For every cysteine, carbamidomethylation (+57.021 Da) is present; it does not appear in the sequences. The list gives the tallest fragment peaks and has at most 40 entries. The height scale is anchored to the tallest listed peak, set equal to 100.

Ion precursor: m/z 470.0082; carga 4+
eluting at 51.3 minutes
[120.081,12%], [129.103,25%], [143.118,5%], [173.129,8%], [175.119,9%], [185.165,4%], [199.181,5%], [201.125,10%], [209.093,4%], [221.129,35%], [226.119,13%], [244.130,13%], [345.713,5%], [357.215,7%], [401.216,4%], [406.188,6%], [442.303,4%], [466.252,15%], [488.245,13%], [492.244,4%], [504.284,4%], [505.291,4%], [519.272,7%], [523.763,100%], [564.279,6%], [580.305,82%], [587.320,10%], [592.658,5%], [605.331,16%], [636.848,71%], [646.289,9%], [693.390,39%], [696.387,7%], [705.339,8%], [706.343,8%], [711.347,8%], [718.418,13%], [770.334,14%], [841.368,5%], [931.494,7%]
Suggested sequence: TFDKILIANRGEIACR
Reliability: confident
PTMs: only the fixed ones | Elemental formula: C81H137N25O24S | Calculated monoisotopic mass: 1875.9989 Da | Cleavages seen: 11 of 15 | Protein: Propionyl-CoA carboxylase alpha chain, mitochondrial (Pcca, Q91ZA3) | Protein positions: 58-73 | Measured neutral mass: 1876.004 Da | Residues the ladder does not order: F2-D3, N9-R10, G11-E12, A14-C15
Peak identities:
ion	m/z
y1	175.119
y3	406.188
y4	519.272
y6	705.339
y8^2+	488.245
y9^2+	523.763
y10^2+	580.305
y11^2+	636.848
y12^2+	693.390
y13^3+	505.291
y15^3+	592.658
b4	492.244
b5	605.331
b6	718.418
b5-18	587.320
a2	221.129
internal-DK	244.130
internal-DKI	357.215
internal-FDKI	504.284
imm. F	120.081

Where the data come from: Sample origin: Mus musculus. Conditions of this sample: strain: Neuro2A; material: cells; genotype: BioID-EML1 T243A mutant; treatment: biotin; dose: 0.05 mM; extract: streptavidin pull-down of biotinylated proteins. Digestion of the proteins employed trypsin. Peptides were fragmented with HCD and the spectra were recorded on Q Exactive.